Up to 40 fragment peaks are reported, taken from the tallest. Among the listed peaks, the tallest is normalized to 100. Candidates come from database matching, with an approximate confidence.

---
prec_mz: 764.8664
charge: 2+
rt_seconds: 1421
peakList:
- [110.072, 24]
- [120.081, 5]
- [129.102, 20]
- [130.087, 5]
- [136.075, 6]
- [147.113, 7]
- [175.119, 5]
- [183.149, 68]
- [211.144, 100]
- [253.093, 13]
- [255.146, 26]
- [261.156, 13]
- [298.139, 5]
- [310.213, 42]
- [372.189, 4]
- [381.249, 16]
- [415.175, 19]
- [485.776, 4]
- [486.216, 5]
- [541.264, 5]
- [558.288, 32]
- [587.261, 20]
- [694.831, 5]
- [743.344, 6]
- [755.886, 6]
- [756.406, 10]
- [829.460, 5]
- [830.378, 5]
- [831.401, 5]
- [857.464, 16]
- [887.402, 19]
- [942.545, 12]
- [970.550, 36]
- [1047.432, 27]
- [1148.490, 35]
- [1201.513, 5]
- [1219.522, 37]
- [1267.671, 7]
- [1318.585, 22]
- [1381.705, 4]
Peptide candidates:
  PLVATC[Carbamidomethyl]GSGVTAC[Carbamidomethyl]HV - 99%
Elemental formula: C63H105N19O21S2; Theoretical neutral mass: 1527.7174 Da; Mass error: +0.6 ppm; Bonds covered: 11 of 14; Source protein: 3-mercaptopyruvate sulfurtransferase (MPST, P25325); Position in protein: 243-257; Species: Homo sapiens; Neutral mass: 1527.718 Da; Stretches of unproven order: P1-L2, G9-V10, H14-V15
Assigned peaks: b(2) = 211.144; a(2) = 183.149; b(3) = 310.213; y(12) = 1219.522; y(11) = 1148.490; y(10) = 1047.432; y(2) = 255.146; imm H = 110.072; y(13) = 1318.585; y(5) = 587.261; y(9) = 887.402; y(3) = 415.175; b(4) = 381.249; y(7) = 743.344; y(12)-H2O = 1201.513; y(4) = 486.216; y(8) = 830.378

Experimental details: Sample from Homo sapiens. Fragment ions were generated by HCD.